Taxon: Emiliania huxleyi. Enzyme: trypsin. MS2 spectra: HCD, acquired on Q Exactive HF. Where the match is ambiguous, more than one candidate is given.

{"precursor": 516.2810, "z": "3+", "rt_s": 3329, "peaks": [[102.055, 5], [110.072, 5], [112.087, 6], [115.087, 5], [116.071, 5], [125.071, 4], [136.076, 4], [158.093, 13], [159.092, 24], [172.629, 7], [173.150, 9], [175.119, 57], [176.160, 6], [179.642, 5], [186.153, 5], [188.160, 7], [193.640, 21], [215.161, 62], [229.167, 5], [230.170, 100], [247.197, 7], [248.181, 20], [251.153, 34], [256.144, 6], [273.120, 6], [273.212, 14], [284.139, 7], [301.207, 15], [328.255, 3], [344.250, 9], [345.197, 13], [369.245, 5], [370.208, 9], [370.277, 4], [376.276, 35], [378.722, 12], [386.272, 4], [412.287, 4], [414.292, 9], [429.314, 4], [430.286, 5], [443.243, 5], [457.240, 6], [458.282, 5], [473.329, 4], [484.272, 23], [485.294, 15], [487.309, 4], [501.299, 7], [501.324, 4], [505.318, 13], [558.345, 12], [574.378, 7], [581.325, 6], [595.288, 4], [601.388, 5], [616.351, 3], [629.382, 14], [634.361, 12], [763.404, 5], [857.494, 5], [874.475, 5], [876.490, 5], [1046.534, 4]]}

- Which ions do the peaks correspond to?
  y1 = 376.276, y2 = 505.318, y3 = 634.361, y4 = 763.404, y6 = 1046.534, b1 = 386.272, b1^2+ = 193.640, b2 = 501.299, b2^2+ = 251.153, b5^2+ = 457.240, y2-H2O = 487.309, y3-H2O = 616.351, b2-NH3 = 484.272, b3-NH3 = 581.325, imm(E) = 102.055, imm(R-NH3) = 112.087, imm(W) = 159.092, tag ion = 230.170

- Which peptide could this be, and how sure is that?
  [TMT6plex]-RDPWEEEK[TMT6plex], firm